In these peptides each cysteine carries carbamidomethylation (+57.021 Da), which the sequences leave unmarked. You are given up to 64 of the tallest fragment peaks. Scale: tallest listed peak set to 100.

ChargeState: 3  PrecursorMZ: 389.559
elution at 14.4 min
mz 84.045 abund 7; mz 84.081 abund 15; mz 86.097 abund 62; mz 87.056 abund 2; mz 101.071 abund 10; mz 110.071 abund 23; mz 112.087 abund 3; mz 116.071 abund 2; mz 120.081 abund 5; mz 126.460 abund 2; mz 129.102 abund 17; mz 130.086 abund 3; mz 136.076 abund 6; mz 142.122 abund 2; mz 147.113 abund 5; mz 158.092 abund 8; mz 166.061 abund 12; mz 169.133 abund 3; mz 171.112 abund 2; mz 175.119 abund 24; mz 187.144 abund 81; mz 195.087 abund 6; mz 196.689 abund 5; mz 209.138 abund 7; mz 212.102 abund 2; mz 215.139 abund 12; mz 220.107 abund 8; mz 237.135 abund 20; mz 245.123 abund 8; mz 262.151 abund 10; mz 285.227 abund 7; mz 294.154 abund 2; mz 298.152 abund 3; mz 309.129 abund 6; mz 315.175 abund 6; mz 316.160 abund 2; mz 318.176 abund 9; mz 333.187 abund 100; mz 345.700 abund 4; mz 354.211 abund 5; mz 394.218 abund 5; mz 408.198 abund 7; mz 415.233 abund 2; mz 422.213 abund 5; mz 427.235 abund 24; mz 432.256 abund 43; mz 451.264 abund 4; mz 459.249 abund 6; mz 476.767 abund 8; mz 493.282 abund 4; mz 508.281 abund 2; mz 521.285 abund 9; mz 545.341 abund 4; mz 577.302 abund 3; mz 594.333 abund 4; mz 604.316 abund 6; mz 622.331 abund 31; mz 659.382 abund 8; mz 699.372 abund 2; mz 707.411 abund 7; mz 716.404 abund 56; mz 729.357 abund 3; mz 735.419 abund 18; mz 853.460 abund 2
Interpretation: TIVHGNIVASR [0.99]
Formula: C50H87N17O15
Calculated mass: 1165.6568 Da
Cleavages seen: 9 of 10
From protein: Exportin-T (SMACR_02296, A0A8S8ZLK7)
Position in protein: 883-893
Organism: Sordaria macrospora
Observed mass: 1165.655 Da
Order taken from the database: T1-I2
Marked peaks:
86.097  imm(L/I)
87.056  imm(N)
110.071  imm(H)
112.087  imm(R-NH3)
158.092  y1-NH3
171.112  int VA
175.119  y1
187.144  a2
195.087  int HG
209.138  int VH-CO
215.139  b2
237.135  int VH
245.123  y2-NH3
262.151  y2
294.154  int VHG
309.129  int HGN
315.175  y3-H2O
316.160  y3-NH3
333.187  y3
408.198  int VHGN
415.233  y4-NH3
422.213  int HGNI
427.235  y8^2
432.256  y4
451.264  b4
476.767  y9^2
508.281  b5
545.341  y5
594.333  a6
604.316  b6-H2O
622.331  b6
659.382  y6
699.372  y7-NH3
716.404  y7
735.419  b7
853.460  y8

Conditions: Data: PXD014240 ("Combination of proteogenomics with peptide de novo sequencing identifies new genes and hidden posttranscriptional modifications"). The sample material stems from Sordaria macrospora. Recorded for this sample: strain: R19027 (wild type); genotype: wild type; genome: PRJNA391581; material: mycelium; time: 7 days; medium: BMM liquid medium; method: trypsin digestion, pH 8. The proteins underwent trypsin digestion.